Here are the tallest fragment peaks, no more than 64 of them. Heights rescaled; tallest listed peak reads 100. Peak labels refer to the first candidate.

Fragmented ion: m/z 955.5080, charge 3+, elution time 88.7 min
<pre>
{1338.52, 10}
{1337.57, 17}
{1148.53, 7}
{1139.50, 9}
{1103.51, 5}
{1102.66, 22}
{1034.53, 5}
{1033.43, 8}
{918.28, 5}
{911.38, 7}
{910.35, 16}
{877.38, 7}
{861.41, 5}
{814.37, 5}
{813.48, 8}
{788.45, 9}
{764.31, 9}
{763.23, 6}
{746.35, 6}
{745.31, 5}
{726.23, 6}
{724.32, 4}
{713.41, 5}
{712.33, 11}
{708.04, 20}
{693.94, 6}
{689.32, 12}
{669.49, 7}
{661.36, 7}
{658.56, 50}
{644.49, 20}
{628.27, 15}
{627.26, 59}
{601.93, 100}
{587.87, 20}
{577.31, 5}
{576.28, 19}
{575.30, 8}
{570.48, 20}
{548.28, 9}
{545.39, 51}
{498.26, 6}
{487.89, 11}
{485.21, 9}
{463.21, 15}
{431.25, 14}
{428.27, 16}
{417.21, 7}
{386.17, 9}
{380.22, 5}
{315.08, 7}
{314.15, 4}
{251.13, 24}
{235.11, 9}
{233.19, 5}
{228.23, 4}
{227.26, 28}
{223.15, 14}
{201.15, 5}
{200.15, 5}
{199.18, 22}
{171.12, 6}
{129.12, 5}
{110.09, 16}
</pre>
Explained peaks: 428.27 [y4]; 575.30 [y5]; 712.33 [y6]; 813.48 [y7]; 1139.50 [y10]; 570.48 [y10(2+)]; 1337.57 [y12]; 669.49 [y12(2+)]; 251.13 [b2]; 627.26 [b5]; 724.32 [b6]; 861.41 [b7]; 431.25 [b7(2+)]; 487.89 [b8(2+)]; 545.39 [b9(2+)]; 601.93 [b10(2+)]; 658.56 [b11(2+)]; 708.04 [b12(2+)]; 576.28 [b15(3+)]; 129.12 [y1-18]; 233.19 [b2-18]; 380.22 [b3-18]; 223.15 [a2]; 764.31 [b13(2+) or b20(3+)]; 110.09 [imm. H]; 628.27 [b5 isotope]; 713.41 [y6 isotope]; 1338.52 [y12 isotope]
Candidates, best first: {"HLFNDPHIDLIVIPTPNDTHFPLAK": "99%"}
Chemical formula: C134H202N34O36
Intensity explained: 62%
Backbone bonds with an ion: 15 of 24

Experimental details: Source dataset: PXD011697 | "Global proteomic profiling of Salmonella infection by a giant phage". Sample organism: Salmonella phage SPN3US. Digest: trypsin. Source instrument: Orbitrap Fusion Lumos. Fragment masses are of low resolution, good to about 0.5 m/z.